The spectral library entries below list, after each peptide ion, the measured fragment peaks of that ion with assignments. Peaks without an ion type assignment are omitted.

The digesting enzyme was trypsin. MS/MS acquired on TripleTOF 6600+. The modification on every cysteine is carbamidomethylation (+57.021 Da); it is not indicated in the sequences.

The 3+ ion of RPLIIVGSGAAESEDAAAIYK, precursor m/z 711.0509
{147.112, 40%} = y1
{310.175, 65%} = y2
{423.267, 20%} = y3
{494.289, 20%} = y4
{593.417, 40%} = b5
{636.361, 31%} = y6
{692.477, 40%} = b6
{751.389, 60%} = y7
{819.432, 20%} = b17++
{893.562, 40%} = b9
{964.599, 100%} = b10
{967.482, 50%} = y9
{1035.636, 20%} = b11
{1078.495, 20%} = y10-H2O
{1096.516, 30%} = y10
{1164.672, 20%} = b12
{1167.550, 60%} = y11
{1382.655, 9%} = y14
{1477.756, 9%} = b15-H2O
Estimated confidence: secure, 99%

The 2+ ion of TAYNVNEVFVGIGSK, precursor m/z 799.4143
{120.080, 4%} = imm(F)
{136.077, 22%} = imm(Y)
{147.111, 7%} = y1
{173.093, 15%} = b2
{278.114, 13%} = int. YN
{291.165, 25%} = y3
{336.155, 7%} = b3
{433.176, 6%} = b4-NH3
{450.199, 18%} = b4
{461.274, 15%} = y5
{549.265, 27%} = b5
{560.335, 9%} = y6
{707.410, 45%} = y7
{790.410, 7%} = precursor-H2O++
{792.341, 7%} = b7
{806.478, 19%} = y8
{874.405, 6%} = b8-NH3
{935.516, 37%} = y9
{1032.553, 6%} = y10-NH3
{1049.562, 100%} = y10
{1148.633, 35%} = y11
{1262.672, 28%} = y12
{1290.633, 6%} = b12-NH3
{1408.731, 4%} = y13-NH3
{1425.730, 18%} = y13
Estimated confidence: secure, 99%